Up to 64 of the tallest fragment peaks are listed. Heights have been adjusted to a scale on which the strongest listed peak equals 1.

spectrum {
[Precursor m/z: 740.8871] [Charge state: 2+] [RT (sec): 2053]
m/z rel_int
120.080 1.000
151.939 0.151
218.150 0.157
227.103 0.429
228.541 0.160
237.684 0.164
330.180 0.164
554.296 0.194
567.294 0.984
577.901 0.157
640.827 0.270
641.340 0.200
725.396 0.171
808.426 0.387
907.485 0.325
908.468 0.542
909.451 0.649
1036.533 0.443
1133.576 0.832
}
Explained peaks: Imm-F = 120.080, y2 = 218.150, internal PE = 227.103, b3-H2O = 330.180, y10 2+ = 567.294, y11 2+ = 640.827, y7 = 808.426, y8 = 907.485, y9 = 1036.533, y10 = 1133.576
First choice: LSFPEVADQLYAK
Chance of being right: 99%
PTMs: none | Chemical formula: C69H105N15O21 | Monoisotopic mass: 1479.7609 Da | Intensity explained: 68% | Bonds covered: 6 of 12 | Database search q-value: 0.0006 | Source protein: Pyruvate:ferredoxin oxidoreductase (nifJ, A0A4P9C5U9) | Observed mass: 1479.760 Da | Stretches of unproven order: L1-S2, A7-Y11, A12-K13

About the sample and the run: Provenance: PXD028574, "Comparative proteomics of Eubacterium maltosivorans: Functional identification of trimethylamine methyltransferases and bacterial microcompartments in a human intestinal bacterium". In terms of species, the sample is from Eubacterium maltosivorans. Experimental condition: material: cells; medium: basal medium with 2.5 g/L peptone and 2.5 g/L yeast extract; treatment: carnitine; dose: 20 mM; time: late exponential phase. Protein cleavage by trypsin. Instrument = Orbitrap Exploris 480; fragmentation = HCD.